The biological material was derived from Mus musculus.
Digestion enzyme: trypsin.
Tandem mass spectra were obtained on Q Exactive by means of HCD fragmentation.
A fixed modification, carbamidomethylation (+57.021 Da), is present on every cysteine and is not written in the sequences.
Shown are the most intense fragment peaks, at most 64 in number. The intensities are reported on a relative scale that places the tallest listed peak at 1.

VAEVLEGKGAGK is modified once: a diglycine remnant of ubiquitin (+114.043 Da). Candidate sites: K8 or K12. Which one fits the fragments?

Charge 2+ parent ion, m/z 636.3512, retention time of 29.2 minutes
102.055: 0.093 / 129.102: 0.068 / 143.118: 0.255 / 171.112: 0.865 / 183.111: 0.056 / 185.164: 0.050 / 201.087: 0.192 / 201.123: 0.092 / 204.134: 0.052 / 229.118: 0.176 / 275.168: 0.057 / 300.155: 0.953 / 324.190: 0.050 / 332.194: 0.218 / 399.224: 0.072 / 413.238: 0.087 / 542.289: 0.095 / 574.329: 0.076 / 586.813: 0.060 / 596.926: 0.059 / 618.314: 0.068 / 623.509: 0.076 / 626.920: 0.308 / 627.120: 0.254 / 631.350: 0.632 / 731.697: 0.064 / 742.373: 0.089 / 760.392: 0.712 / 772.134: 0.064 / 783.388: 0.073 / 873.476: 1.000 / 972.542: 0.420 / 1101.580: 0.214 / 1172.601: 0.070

site: K8 | peptide: VAEVLEGK[+114.0429]GAGK. What is seen for y2 at 204.134, y3 at 275.168 and y4 at 332.194 fits K8 and does not fit K12.

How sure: 99%
Annotated peaks:
204.134 → y2 +GK
275.168 → y3 +A
332.194 → y4 +G
574.329 → y5 +K[+114.0429]
631.350 → y6 +G
760.392 → y7 +E
873.476 → y8 +L
972.542 → y9 +V
1101.580 → y10 +E
586.813 → y11++ +A
171.112 → b2 +VA
300.155 → b3 +E
399.224 → b4 +V
129.102 → y1-H2O
542.289 → y10-H2O++
143.118 → a2
201.087 → int AE
201.123 → int EV-CO
229.118 → int EV
413.238 → int AEVL
102.055 → immonium E